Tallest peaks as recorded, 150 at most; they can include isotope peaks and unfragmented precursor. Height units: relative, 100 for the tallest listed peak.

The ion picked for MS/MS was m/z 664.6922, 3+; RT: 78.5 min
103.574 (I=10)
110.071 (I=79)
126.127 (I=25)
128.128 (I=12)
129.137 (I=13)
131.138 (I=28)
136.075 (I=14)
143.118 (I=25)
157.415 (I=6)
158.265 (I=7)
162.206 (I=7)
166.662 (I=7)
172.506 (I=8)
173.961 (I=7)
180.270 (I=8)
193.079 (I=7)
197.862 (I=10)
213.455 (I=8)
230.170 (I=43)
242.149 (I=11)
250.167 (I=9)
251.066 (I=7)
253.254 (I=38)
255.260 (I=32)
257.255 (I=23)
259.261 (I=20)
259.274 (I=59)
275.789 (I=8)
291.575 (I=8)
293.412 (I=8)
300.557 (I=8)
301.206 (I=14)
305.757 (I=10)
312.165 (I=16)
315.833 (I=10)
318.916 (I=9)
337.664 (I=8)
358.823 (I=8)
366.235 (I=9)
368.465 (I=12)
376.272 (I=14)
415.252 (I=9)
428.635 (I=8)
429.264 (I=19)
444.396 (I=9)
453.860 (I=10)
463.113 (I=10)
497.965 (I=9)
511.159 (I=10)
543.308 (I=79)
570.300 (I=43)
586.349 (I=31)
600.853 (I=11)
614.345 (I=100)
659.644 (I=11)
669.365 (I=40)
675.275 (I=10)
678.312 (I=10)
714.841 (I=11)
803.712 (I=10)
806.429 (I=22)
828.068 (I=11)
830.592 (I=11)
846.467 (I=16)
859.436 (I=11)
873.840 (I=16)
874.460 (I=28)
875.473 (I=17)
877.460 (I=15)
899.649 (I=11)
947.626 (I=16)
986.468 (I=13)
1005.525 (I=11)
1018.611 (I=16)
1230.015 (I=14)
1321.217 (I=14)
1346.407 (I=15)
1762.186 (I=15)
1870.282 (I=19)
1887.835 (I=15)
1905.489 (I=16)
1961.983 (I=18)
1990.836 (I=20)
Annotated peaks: y6 570.300, y7 +V 669.365, y8 +H 806.429, y9 +A 877.460, y10 +Q 1005.525, b1 +[+229.1629]-A 301.206, b2 +Q 429.264, b3 +N 543.308, b4 +A 614.345, b6 +PY 874.460, y3-NH3 312.165, a4 586.349, a6 846.467, imm H 110.071, imm Y 136.075, intact tag 230.170, tag reporter 126.127, tag reporter 128.128, tag reporter 129.137, tag reporter 131.138
Peptide: [+229.1629]-AQNAPYLQAHVGPSGPR (99%)
Modifications: a TMT 6/10/11-plex tag on the N-terminus
Precursor mass error: +0.4 ppm
Share of listed intensity explained: 44%
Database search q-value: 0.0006
From protein: Collagen, type II, alpha (MGAL_10B034337, A0A8B6FD83)
Residues the ladder does not order: P5-Y6, G12-R17

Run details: The sample was taken from Mytilus galloprovincialis. For digestion, trypsin was used. Acquisition instrument: LTQ Orbitrap Elite.